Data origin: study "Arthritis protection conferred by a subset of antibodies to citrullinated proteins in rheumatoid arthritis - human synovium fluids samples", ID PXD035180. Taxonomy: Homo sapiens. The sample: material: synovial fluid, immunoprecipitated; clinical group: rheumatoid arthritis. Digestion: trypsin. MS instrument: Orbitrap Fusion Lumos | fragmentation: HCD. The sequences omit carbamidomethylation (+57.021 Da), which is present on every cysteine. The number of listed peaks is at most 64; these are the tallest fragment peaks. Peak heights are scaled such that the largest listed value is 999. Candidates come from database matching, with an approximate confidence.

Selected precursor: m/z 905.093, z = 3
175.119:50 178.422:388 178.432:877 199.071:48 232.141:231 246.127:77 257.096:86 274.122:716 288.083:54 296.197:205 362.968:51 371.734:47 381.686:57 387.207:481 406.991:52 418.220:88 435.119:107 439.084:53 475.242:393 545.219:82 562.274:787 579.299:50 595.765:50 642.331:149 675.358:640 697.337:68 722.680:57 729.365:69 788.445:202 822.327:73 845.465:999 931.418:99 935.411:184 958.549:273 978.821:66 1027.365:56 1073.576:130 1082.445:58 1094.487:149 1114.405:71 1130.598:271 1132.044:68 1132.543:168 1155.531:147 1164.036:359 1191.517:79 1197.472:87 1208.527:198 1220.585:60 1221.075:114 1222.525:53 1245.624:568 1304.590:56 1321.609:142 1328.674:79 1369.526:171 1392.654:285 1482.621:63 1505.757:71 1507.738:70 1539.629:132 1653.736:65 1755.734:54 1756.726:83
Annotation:
y_1 +R	175.119
y_2 +G	232.141
y_3 +W	418.220
y_4 +G	475.242
y_5 +S	562.274
y_6 +I	675.358
y_7 +L	788.445
y_8 +G	845.465
y_9 +L	958.549
y_10 +D	1073.576
y_11 +G	1130.598
y_12 +D	1245.624
y_13 +M(+15.99)	1392.654
y_14 +L	1505.757
y_22++	1164.036
y_23++ +L	1220.585
b_2 +IC	274.122
b_3 +L	387.207
b_6 +PGT	642.331
b_7 +S	729.365
b_9 +SD	931.418
b_10 +Y	1094.487
b_11 +N	1208.527
b_12 +L	1321.609
b_16	1755.734
y_22-CH4SO++	1132.044
y_22-NH3++	1155.531
b_12-NH3	1304.590
a_2	246.127
DGD internal	288.083
M(+15.99)DGD internal	435.119
PGTSSD internal	545.219
y_22-CH4SO++ M+1	1132.543
b_16 M+1	1756.726
Candidates:
  ICLPGTSSDYNLM(+15.99)DGDLGLISGWGR | 99%
Calculated mass: 2712.2524 Da
Intensity explained: 70%
Cleavages seen: 20 of 24
Neutral mass: 2712.257 Da